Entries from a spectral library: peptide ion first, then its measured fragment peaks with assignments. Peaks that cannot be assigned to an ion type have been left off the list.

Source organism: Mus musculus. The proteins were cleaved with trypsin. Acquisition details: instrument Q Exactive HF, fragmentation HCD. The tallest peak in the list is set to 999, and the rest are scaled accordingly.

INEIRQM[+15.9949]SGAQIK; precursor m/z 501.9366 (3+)
101.071; 440 imm Q
129.102; 604 y1-H2O
130.086; 540 y1-NH3
147.113; 652 y1
200.140; 184 a2
211.109; 125 b2-NH3
228.135; 226 b2
260.197; 244 y2
517.774; 258 y9++
542.315; 276 y10-CH4SO++
558.773; 144 b10++
574.319; 329 y10++
606.838; 377 y11-CH4SO++
614.288; 318 b11-NH3++
638.835; 546 y11++
663.858; 728 y12-CH4SO++
687.346; 351 y12-NH3++
695.860; 999 y12++
How sure: almost certain

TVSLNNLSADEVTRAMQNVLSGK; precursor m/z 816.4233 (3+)
101.071; 52 imm Q
129.102; 71 y1-H2O
147.113; 44 y1
173.128; 999 a2
186.124; 22 y2-H2O
201.123; 378 b2
204.134; 95 y2
228.134; 25 int LN
229.093; 62 int NN
270.144; 133 b3-H2O
288.155; 127 b3
291.166; 205 y3
315.165; 33 int SLN
342.177; 58 int LNN
383.229; 42 b4-H2O
404.250; 134 y4
429.208; 38 int SLNN
497.272; 27 b5-H2O
503.316; 25 y5
612.302; 23 b6-NH3
617.364; 29 y6
629.320; 17 b6
716.881; 61 y13++
745.419; 22 y7
774.395; 51 y14++
809.912; 86 y15++
844.918; 18 y16-NH3++
853.429; 393 y16++
876.458; 16 y8
909.973; 138 y17++
958.483; 31 y18-NH3++
966.994; 145 y18++
1015.503; 68 b10
1024.015; 238 y19++
1080.560; 73 y20++
1115.566; 72 y21-NH3++
1124.077; 310 y21++
1618.817; 16 y15
1705.851; 24 y16
How sure: almost certain